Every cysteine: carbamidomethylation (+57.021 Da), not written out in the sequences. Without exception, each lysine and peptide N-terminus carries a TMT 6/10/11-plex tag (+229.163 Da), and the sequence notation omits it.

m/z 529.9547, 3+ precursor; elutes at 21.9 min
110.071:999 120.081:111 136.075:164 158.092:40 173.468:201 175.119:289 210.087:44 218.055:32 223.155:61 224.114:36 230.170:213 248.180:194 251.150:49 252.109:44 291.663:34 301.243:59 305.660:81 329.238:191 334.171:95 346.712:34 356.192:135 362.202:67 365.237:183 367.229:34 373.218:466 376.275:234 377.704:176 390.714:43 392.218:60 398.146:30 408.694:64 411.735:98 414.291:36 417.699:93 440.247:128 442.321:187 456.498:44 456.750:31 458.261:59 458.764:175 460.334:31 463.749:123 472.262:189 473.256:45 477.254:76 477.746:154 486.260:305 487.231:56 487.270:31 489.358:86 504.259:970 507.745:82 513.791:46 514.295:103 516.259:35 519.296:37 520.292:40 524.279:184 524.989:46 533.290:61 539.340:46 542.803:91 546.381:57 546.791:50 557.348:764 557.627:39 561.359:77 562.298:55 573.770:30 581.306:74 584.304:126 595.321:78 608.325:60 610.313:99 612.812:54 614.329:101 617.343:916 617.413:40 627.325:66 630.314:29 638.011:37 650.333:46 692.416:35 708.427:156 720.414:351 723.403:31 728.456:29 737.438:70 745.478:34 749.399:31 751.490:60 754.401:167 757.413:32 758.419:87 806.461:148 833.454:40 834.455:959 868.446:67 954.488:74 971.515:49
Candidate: VIN(deam)YNHLMPTR
Estimated probability: 0.99
Alternatives: -
Modified residues: deamidation on N3; Formula: C68[13C]4H115N18[15N]O19S; Monoisotopic mass: 1586.8442 Da; Matched intensity: 66%; Cleavages seen: 9 of 10; Protein match: 60S ribosomal protein L27 (CTHT_0002720, G0RZE9); Location: 73-83; Taxon: Chaetomium thermophilum; Observed mass: 1586.842 Da; Order taken from the database: P9-T10
Annotation:
imm(H) 110.071
imm(Y) 136.075
y1-NH3 158.092
y1 175.119
int. HL-CO 223.155
int. NH-CO 224.114
whole tag 230.170
int. HL 251.150
int. NH 252.109
a1 301.243
b1 329.238
y3-NH3 356.192
y3 373.218
y6²⁺ 377.704
b2 442.321
b6-H2O²⁺ 477.254
b6-NH3²⁺ 477.746
b6²⁺ 486.260
y4-NH3 487.231
y4 504.259
y8-NH3²⁺ 507.745
y8²⁺ 516.259
precursor-NH3³⁺ 524.279
b3-H2O 539.340
b7²⁺ 542.803
b3 557.348
y9²⁺ 573.770
b8²⁺ 608.325
y5 617.343
y10²⁺ 630.314
a4 692.416
b4 720.414
y6 754.401
a5 806.461
b5 834.455
y7 868.446
b6-NH3 954.488
b6 971.515

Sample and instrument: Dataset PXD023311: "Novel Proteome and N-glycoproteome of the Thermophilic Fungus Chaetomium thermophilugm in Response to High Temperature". Source species: Thermochaetoides thermophila. Conditions of this sample: strain: CGMCC 3.17990; material: mycelium; medium: CCM medium; time: 3 days growth; temperature: 30, 50 and 55 °C mixed in one TMT set; fraction: 16. The peptides result from digestion with trypsin. Measured on Q Exactive Plus (HCD).